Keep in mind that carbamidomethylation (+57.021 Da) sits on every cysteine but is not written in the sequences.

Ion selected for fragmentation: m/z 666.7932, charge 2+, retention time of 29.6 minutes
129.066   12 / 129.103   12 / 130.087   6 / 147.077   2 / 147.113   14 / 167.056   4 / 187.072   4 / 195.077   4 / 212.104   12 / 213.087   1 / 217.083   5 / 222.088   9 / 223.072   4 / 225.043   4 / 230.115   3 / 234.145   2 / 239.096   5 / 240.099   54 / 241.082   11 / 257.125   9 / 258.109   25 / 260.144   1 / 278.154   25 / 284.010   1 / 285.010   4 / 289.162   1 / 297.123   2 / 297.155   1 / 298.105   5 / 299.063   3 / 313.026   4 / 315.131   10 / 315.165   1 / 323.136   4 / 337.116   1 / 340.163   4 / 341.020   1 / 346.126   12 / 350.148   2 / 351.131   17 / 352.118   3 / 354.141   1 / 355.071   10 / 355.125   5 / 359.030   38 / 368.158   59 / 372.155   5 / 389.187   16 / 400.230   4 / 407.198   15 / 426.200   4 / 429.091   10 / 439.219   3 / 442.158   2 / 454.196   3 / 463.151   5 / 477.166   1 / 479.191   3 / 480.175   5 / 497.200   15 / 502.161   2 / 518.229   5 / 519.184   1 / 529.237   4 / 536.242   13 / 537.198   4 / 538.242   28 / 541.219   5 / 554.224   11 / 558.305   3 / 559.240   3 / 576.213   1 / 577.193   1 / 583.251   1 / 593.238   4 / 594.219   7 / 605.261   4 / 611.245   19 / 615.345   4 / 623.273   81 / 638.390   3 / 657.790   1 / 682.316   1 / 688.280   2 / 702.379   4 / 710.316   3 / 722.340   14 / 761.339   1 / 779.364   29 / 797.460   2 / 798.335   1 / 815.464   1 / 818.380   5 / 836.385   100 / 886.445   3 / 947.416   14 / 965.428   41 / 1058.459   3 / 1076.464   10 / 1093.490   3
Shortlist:
1) (pyro)-QQQEGGVSEEMK 99%
Mods: cyclisation to pyroglutamate on the N-terminus; Chemical formula: C53H85N15O23S; Theoretical neutral mass: 1331.5663 Da; Mass error: +4.1 ppm
Peak annotations: 129.103: y1-H2O; 130.087: y1-NH3; 147.113: y1; 187.072: int. EG; 212.104: a2; 217.083: int. SE; 222.088: b2-H2O; 223.072: b2-NH3; 230.115: int. QE-CO; 240.099: b2; 257.125: int. QQ; 258.109: int. QE; 260.144: y2-H2O; 278.154: y2; 297.123: int. QEG-H2O; 315.131: int. QEG; 340.163: a3; 346.126: int. SEE; 350.148: b3-H2O; 351.131: b3-NH3; 368.158: b3; 372.155: int. QEGG; 389.187: y3-H2O; 407.198: y3; 477.166: int. SEEM; 479.191: b4-H2O; 480.175: b4-NH3; 497.200: b4; 518.229: y4-H2O; 536.242: y4; 537.198: b5-NH3; 538.242: y10-H2O^2+; 554.224: b5; 583.251: a6; 593.238: b6-H2O; 594.219: b6-NH3; 605.261: y5-H2O; 611.245: b6; 623.273: y5; 657.790: precursor-H2O^2+; 682.316: a7; 710.316: b7; 722.340: y6; 779.364: y7; 818.380: y8-H2O; 836.385: y8; 947.416: y9-H2O; 965.428: y9; 1076.464: y10-NH3; 1093.490: y10

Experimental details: Organism of origin: Homo sapiens. Acquired with HCD fragmentation.